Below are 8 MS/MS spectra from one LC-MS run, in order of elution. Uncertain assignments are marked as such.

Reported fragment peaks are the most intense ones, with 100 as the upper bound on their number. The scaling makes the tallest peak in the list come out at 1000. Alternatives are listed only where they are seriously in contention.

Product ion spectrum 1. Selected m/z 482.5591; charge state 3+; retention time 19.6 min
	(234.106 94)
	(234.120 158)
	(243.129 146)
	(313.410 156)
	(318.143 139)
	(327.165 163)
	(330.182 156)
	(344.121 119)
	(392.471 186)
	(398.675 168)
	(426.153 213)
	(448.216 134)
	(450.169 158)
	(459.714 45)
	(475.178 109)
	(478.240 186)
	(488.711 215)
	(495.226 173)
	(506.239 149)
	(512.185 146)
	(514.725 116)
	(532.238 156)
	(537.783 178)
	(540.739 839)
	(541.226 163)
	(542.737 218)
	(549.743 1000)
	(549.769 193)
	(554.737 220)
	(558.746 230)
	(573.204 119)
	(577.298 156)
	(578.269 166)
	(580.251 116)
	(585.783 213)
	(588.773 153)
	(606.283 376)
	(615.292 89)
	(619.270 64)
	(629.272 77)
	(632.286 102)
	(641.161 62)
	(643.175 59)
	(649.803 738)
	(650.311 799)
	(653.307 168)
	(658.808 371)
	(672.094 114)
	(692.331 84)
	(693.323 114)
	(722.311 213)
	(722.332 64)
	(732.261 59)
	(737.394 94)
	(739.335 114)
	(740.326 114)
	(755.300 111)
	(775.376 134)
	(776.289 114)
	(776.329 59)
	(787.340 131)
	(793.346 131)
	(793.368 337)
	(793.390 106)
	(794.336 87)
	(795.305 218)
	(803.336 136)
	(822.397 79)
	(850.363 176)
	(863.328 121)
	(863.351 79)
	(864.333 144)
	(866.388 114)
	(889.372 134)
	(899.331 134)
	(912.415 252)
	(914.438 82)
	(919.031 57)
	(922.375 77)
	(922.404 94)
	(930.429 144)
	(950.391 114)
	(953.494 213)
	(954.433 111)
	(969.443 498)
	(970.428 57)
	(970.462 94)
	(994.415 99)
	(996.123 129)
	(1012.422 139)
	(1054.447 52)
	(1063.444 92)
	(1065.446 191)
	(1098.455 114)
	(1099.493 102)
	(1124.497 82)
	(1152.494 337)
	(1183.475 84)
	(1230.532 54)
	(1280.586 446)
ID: FSIE[Dehydrated]GHTDNTGSAK
Confidence in the match: low
Competing matches: FS[Dehydrated]IEGHTDNTGSAK - very low
Identified fragments (best match): 330.182 = b3-18; 540.739 = y11-18^2; 541.226 = y11-17^2; 542.737 = b10^2; 549.743 = y11^2; 577.298 = y6; 606.283 = y12^2; 649.803 = y13^2; 653.307 = b6; 692.331 = y7; 776.329 = y8-17; 793.368 = y8; 912.415 = y9-18; 930.429 = y9; 969.443 = y10-18; 970.428 = y10-17; 1280.586 = y13-18

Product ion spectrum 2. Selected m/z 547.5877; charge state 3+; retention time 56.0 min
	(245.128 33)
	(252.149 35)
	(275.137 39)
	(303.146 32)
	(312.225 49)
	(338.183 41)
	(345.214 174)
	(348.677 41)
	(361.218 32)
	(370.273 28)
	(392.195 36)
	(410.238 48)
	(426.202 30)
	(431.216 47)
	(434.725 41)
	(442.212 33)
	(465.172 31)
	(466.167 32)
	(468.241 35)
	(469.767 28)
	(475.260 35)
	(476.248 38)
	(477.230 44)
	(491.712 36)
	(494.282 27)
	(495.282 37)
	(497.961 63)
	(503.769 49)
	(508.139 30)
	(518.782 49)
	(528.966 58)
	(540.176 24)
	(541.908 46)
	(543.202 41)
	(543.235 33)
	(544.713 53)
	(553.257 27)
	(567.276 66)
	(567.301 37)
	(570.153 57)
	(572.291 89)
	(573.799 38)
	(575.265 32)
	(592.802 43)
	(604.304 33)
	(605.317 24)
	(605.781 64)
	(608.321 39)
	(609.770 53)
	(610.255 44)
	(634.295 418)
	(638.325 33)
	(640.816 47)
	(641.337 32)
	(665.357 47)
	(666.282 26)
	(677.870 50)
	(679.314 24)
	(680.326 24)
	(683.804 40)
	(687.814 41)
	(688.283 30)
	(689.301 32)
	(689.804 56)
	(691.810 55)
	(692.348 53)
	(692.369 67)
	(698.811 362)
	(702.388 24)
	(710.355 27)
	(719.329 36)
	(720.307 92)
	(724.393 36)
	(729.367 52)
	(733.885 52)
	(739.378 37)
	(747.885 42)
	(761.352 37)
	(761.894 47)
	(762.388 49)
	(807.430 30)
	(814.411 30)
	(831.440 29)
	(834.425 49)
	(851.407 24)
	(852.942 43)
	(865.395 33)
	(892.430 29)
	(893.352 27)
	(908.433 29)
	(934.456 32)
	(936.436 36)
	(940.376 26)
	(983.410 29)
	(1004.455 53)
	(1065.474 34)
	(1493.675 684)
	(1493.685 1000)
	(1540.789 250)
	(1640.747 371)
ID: FPEGQEAWSDYRR
Confidence in the match: high
Competing matches: none close
Backbone bonds with an ion: 7 of 12
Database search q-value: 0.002
From protein: Susd and RagB outer membrane lipoprotein (SAMN05444388_10227, A0A1M5IBB6)
Protein's organism: Flavobacterium johnsoniae
Identified fragments: 245.128 = b2; 348.677 = y5^2; 477.230 = y7^2; 494.282 = y3; 541.908 = precursor-17^3; 605.781 = y9^2; 634.295 = y10^2; 679.314 = y5-17; 688.283 = b6; 689.804 = y11-18^2; 698.811 = y11^2; 865.395 = y6-17; 936.436 = y7-17; 1065.474 = y8-17; 1493.675 = y12; 1640.747 = precursor

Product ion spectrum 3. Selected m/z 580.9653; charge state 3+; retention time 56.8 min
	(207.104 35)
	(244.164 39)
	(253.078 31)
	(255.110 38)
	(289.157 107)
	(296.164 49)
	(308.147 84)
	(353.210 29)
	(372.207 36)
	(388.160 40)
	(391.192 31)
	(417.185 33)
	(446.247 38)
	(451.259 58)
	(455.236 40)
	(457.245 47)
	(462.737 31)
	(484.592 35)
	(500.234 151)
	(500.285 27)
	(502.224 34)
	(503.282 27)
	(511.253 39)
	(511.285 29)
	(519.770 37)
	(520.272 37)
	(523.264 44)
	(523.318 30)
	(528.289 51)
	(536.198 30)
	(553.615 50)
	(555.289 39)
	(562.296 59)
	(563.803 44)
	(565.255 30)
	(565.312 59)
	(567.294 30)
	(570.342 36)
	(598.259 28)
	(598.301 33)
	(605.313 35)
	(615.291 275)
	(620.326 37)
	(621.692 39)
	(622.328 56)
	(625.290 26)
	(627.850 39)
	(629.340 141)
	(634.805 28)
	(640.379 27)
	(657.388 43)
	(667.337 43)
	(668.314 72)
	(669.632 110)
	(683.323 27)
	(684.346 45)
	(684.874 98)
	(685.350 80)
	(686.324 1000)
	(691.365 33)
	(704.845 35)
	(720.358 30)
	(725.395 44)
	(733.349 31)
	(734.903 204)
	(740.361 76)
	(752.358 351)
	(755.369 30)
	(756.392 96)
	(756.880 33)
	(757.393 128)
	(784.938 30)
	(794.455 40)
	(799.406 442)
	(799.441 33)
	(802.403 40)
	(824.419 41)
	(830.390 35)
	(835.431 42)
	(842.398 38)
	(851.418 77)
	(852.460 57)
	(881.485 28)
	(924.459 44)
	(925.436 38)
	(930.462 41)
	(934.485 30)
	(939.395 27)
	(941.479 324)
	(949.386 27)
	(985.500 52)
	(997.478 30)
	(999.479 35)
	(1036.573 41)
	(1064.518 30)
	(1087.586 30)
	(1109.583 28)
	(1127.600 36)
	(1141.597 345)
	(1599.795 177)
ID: Q[Deamidated]KIGEQAWIAYYNR
Confidence in the match: low
Competing matches: QKIGEQ[Deamidated]AWIAYYNR - very low
Identified fragments (best match): 289.157 = y2; 308.147 = y4^2; 462.737 = b8-18^2; 511.253 = int(IAYY); 519.770 = b9-17^2; 520.272 = b9-17^2 M+1; 528.289 = b9^2; 555.289 = b10-17^2; 563.803 = b10^2; 598.259 = y4-17; 615.291 = y4; 667.337 = b6-18; 668.314 = b6-17; 685.350 = b6; 686.324 = y5; 756.392 = b7; 799.406 = y6; 924.459 = b8-18; 925.436 = b8-17; 985.500 = y7; 1109.583 = b10-17

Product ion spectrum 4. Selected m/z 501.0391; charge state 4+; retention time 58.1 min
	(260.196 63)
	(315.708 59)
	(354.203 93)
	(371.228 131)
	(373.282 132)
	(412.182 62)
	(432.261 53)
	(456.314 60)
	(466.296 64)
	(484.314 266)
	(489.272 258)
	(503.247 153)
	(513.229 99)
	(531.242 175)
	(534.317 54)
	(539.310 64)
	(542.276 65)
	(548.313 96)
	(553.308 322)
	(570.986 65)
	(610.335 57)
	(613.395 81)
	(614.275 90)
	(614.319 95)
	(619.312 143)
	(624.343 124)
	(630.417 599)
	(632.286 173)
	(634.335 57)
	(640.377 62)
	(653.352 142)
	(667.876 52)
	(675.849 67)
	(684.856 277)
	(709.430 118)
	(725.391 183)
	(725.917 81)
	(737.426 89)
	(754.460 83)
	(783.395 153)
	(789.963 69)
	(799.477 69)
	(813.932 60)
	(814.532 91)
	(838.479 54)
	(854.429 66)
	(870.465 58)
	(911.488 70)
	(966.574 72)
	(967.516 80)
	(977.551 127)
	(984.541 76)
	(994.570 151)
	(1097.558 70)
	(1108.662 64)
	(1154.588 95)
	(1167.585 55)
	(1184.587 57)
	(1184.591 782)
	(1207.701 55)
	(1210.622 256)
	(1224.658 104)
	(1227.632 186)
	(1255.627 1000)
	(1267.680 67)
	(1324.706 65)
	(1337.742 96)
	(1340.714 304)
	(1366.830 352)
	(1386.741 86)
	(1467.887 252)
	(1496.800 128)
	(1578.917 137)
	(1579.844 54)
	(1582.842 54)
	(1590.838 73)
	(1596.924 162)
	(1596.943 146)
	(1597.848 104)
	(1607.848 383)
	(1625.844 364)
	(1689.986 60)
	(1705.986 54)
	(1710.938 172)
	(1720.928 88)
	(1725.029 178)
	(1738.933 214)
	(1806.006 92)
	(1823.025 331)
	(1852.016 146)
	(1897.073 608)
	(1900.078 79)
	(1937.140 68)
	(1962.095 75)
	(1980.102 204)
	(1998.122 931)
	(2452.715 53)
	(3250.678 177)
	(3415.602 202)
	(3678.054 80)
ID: LPLNDIASAKGLTM[Oxidation]DALIK with an M+1 precursor
Confidence in the match: low
Competing matches: none close
Identified fragments: 260.196 = y2; 373.282 = y3; 489.272 = y9^2; 553.308 = b5; 667.876 = y13^2; 709.430 = a7; 737.426 = b7; 977.551 = y9

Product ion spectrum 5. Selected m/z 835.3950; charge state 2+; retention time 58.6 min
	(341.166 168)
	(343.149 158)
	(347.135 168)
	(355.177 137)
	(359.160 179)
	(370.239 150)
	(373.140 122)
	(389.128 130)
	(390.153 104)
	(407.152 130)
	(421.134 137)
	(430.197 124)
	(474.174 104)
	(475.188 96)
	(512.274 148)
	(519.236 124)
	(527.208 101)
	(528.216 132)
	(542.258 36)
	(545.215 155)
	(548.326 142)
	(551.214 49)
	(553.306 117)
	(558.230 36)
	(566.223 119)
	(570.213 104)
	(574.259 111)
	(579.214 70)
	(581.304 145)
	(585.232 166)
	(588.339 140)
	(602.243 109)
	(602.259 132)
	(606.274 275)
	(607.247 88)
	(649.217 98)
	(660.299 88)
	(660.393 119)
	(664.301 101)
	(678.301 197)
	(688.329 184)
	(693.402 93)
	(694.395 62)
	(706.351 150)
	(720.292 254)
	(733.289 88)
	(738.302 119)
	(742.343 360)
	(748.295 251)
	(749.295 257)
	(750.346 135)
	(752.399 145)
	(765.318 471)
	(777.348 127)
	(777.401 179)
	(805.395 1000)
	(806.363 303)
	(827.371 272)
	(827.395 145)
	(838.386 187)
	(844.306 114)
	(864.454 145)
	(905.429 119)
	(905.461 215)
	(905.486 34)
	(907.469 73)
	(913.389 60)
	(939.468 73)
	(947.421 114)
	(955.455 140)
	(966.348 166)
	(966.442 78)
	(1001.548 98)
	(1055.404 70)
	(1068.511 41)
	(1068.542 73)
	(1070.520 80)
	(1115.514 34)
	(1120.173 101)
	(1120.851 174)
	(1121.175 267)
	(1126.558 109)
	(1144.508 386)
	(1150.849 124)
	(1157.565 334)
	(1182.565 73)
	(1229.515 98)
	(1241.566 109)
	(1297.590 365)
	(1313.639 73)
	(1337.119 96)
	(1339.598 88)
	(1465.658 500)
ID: VSWDNYVTVSN[Deamidated]ADAK
Confidence in the match: medium
Competing matches: none close
Identified fragments: 355.177 = b3-18; 389.128 = int(SN[Deamidated]AD); 519.236 = y5; 574.259 = a5; 585.232 = b5-17; 602.259 = b5; 606.274 = y6; 742.343 = y13^2; 748.295 = b6-17; 765.318 = b6; 777.348 = y14-17^2; 905.461 = y9; 947.421 = b8-18; 1068.511 = y10; 1182.565 = y11; 1297.590 = y12; 1465.658 = y13-18

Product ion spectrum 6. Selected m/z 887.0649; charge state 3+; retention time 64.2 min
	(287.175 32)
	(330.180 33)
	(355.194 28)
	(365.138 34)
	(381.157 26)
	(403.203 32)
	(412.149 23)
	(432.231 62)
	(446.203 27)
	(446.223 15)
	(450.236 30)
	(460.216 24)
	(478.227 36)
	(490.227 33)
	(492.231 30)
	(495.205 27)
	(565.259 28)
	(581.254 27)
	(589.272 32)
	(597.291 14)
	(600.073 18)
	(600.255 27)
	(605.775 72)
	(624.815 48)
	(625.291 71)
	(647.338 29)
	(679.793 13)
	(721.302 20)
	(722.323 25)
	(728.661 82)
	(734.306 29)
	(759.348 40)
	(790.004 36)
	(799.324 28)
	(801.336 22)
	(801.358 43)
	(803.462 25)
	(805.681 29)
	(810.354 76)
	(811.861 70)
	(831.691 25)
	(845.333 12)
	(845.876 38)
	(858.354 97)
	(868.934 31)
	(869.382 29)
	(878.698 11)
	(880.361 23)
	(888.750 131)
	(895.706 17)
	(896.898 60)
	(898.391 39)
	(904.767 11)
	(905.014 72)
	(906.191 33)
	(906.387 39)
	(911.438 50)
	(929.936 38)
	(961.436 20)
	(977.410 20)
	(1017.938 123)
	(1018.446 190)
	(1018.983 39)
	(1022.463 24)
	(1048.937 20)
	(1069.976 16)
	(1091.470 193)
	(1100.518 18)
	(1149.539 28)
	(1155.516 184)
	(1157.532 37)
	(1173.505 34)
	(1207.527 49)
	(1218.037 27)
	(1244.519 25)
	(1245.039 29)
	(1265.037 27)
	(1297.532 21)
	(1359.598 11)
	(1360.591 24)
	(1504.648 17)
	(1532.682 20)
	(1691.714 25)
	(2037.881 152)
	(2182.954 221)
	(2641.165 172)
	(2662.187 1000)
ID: LGGSYFN[Deamidated]QTASTEFPTVGGHDAMDR
Confidence in the match: low
Competing matches: LGGSYFNQ[Deamidated]TASTEFPTVGGHDAMDR - very low
Identified fragments (best match): 355.194 = int(PTVG); 450.236 = a5; 460.216 = b5-18; 478.227 = b5; 492.231 = y4; 625.291 = b6; 722.323 = b7-18; 801.336 = y7; 801.358 = y15-18^2; 810.354 = y15^2; 845.876 = y16^2; 858.354 = y8; 1017.938 = y19^2; 1018.446 = b20-17^2; 1022.463 = b10-18; 1091.470 = y20^2; 1155.516 = y11; 1207.527 = y22-18^2; 1245.039 = y23^2; 1265.037 = y24-17^2; 1504.648 = b14; 1532.682 = y14

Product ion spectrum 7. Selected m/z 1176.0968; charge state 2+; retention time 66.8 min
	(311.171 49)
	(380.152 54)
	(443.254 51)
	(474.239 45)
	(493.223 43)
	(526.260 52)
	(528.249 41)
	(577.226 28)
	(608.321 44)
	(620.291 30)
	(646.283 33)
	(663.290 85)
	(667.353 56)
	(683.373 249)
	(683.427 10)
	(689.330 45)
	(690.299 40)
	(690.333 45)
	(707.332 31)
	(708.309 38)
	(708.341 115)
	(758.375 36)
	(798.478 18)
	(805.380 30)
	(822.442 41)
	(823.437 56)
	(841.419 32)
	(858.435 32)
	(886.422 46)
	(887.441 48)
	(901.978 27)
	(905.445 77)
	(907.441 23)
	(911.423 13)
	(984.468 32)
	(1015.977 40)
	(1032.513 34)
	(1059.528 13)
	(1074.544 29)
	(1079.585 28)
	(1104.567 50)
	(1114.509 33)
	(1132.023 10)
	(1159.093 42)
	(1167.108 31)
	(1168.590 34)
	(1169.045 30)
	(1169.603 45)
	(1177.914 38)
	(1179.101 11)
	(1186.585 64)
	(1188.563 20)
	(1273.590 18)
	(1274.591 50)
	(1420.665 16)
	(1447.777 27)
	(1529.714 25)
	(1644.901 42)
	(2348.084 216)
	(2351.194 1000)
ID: N[Deamidated]YTIGGTPVPGQSPNAIPNPDLK
Confidence in the match: medium
Competing matches: none close
Identified fragments: 380.152 = b3; 493.223 = b4; 667.353 = y13-17^2; 683.373 = y6; 690.299 = b7-18; 708.309 = b7; 805.380 = b8; 822.442 = y16^2; 886.422 = b9-18; 984.468 = b10-17; 1167.108 = precursor-18^2; 1186.585 = b12; 1273.590 = b13; 1447.777 = y14; 2351.194 = precursor

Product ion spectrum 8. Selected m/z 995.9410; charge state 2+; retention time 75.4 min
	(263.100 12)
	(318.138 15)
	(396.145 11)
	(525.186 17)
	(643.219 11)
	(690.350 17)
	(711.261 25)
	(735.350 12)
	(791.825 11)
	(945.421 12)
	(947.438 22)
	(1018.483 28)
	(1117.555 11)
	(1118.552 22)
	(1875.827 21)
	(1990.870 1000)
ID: DFMMWYVAEQREEEK
Confidence in the match: fairly high
Competing matches: none close
Backbone bonds with an ion: 8 of 14
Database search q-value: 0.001
From protein: Ferritin (SAMN05444388_109126, A0A1M5S586)
Protein's organism: Flavobacterium johnsoniae
Identified fragments: 263.100 = b2; 525.186 = b4; 690.350 = y5; 711.261 = b5; 947.438 = y7; 1018.483 = y8; 1117.555 = y9; 1875.827 = y14; 1990.870 = precursor

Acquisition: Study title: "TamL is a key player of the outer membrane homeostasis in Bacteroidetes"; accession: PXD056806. The sample was obtained from Flavobacterium johnsoniae. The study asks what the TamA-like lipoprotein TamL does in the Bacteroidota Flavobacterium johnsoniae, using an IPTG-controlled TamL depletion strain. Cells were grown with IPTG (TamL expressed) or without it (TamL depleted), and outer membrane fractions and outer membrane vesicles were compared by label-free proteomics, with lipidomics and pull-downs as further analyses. The protease here was trypsin. The instrument used was timsTOF Pro.